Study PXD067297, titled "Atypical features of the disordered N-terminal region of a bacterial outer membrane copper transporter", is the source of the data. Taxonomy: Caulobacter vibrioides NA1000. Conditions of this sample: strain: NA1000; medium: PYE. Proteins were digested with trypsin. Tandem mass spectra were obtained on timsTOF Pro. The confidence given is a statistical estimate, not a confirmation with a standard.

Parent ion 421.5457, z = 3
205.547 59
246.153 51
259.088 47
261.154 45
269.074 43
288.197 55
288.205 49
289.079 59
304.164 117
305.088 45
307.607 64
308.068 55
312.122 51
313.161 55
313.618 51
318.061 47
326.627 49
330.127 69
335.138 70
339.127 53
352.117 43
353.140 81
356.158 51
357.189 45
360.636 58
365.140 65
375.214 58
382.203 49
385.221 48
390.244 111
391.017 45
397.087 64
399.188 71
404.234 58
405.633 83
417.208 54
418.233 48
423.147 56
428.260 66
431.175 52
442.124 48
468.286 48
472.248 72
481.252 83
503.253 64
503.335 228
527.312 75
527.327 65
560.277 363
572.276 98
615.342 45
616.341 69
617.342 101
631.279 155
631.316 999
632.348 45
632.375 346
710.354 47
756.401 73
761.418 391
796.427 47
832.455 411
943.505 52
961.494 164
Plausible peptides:
1. TEAEAEELRKS [0.99]
Modifications: none
Precursor mass error: +0.2 ppm
Source protein: Sec-independent protein translocase protein TatA (tatA, B8GX57)
Residues: 64-74
Species: Caulobacter vibrioides
Residues whose order the peaks leave open: T1-A3, R9-S11
Identified fragments: y7+ = 832.455, y6+ = 761.418, y5+ = 632.375, y4+ = 503.335, y8+ = 961.494, y3+ = 390.244, y10-H2O++ = 572.276, y8++ = 481.252, y8-H2O++ = 472.248, ELRK internal = 527.327, b4+ = 431.175, y5-NH3+ = 615.342